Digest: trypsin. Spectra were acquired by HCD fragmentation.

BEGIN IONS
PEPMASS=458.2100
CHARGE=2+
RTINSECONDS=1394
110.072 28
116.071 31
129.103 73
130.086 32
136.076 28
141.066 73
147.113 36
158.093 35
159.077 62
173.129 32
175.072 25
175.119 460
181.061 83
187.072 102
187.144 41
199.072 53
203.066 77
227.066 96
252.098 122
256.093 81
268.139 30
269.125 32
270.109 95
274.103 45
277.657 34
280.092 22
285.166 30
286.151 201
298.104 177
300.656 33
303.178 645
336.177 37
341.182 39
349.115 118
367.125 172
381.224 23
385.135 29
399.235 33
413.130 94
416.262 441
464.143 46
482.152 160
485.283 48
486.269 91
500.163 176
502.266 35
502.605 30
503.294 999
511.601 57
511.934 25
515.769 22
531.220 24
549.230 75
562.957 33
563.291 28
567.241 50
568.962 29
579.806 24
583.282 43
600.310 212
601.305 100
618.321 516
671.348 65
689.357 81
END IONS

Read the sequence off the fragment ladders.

The 2+ precursor ion, m/z 458.2100, has neutral mass 914.405 Da.

Take water plus a proton (19.018) as the start and read the y series from the C-terminus:
y1 175.119: +156.101 = R
y2 303.178: +128.059 = Q
y3 416.262: +113.084 = L/I
y4 503.294: +87.032 = S
y5 618.321: +115.027 = D
y6 689.357: +71.036 = A
Spacing between the final y ion and MH+: 226.06 = an open gap

b ions read from the N-terminal end; the starting point is a proton (1.007):
b? 227.066: +226.059 = an open gap
b? 298.104: +71.038 = A
b? 413.130: +115.026 = D
b? 500.163: +87.033 = S
The gap from the last b ion to the whole peptide (MH+, less water) is 397.24, which corresponds to an open gap

So far the sequence reads <226.059>ADSLQR, with masses in place of the unread parts. Read L as L or I.

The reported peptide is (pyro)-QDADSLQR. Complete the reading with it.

226.059: (pyro)-QD, 226.059 by calculation
Whole peptide: calculated 914.409 Da, measured 914.405.

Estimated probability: 90%
Marked peaks: 503.294 is y4, 303.178 is y2, 618.321 is y5, 175.119 is y1, 416.262 is y3, 600.310 is y5-H2O, 286.151 is y2-NH3, 298.104 is b3, 500.163 is b5, 482.152 is b5-H2O, 187.072 is DA internal, 227.066 is b2, 270.109 is a3, 413.130 is b4, 486.269 is y4-NH3, 689.357 is y6, 256.093 is ADS-H2O internal, 203.066 is DS internal, 671.348 is y6-H2O, 159.077 is DA-CO internal, 199.072 is a2, 485.283 is y4-H2O, 274.103 is ADS internal, 336.177 is y6-H2O^2+, 158.093 is y1-NH3, 399.235 is y3-NH3, 300.656 is y5-H2O^2+, 285.166 is y2-H2O, 385.135 is a4, 175.072 is DS-CO internal, 280.092 is b3-H2O